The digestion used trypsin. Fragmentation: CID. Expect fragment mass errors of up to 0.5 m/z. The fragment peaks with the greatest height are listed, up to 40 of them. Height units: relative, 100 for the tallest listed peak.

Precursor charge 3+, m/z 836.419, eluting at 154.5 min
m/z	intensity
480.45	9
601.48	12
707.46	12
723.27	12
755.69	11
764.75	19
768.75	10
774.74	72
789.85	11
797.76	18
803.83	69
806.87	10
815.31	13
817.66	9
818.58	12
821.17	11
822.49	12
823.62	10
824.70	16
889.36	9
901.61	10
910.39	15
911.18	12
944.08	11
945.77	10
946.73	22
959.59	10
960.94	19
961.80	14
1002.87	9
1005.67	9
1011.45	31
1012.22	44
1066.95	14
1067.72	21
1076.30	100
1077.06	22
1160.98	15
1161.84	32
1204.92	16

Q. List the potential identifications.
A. VSGIETTEFVKDLEHDFQTGVR
Estimated probability: 99%

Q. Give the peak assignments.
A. y8++ 480.45, y6 707.46, y12++ 723.27, y19+++ 755.69, b14++ or y20+++ 774.74, y21+++ 803.83, y7 822.49, y15++ 910.39, y8 959.59, y16++ 960.94, y17++ 1011.45, y18++ 1076.30, y20++ 1160.98, y21++ 1204.92